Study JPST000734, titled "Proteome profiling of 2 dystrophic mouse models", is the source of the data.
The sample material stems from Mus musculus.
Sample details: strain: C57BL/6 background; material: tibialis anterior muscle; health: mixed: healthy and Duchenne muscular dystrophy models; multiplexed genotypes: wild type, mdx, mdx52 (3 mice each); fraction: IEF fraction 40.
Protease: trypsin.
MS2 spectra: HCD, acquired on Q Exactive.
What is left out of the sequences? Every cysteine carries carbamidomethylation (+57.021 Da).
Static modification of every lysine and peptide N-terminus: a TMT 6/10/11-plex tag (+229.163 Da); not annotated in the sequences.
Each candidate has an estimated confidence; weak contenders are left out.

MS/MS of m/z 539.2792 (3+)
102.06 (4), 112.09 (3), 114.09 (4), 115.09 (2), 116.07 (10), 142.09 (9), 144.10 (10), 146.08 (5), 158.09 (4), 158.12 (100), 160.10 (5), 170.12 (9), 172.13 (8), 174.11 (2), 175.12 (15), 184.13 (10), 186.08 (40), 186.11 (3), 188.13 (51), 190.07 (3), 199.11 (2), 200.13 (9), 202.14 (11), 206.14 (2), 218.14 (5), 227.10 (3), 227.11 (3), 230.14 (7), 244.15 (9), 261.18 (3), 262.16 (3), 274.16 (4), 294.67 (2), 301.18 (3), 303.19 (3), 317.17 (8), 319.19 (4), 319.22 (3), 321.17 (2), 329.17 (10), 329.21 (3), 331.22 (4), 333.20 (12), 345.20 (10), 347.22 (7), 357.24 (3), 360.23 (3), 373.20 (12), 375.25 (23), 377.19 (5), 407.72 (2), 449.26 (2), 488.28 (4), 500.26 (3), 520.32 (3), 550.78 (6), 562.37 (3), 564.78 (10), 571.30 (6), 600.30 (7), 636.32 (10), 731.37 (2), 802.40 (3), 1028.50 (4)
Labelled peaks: 175.12 = y1, 488.28 = y4, 731.37 = y6, 802.40 = y7, 1028.50 = y9, 636.32 = y11^2, 345.20 = b1, 294.67 = b3^2, 407.72 = b5^2, 500.26 = b7^2, 564.78 = b8^2, 600.30 = b9^2, 158.09 = y1-NH3, 571.30 = b3-NH3, 102.06 = imm(E), 112.09 = imm(R-NH3)
Possible sequences:
1. N(+0.98)SRPEANEALER - 0.99
Theoretical neutral mass: 1614.8165 Da | Precursor error: -0.4 ppm | Explained intensity: 17% | Bond coverage: 8 of 11 | Neutral mass: 1614.816 Da | Order taken from the database: S2-R3, P4-E5, L10-E11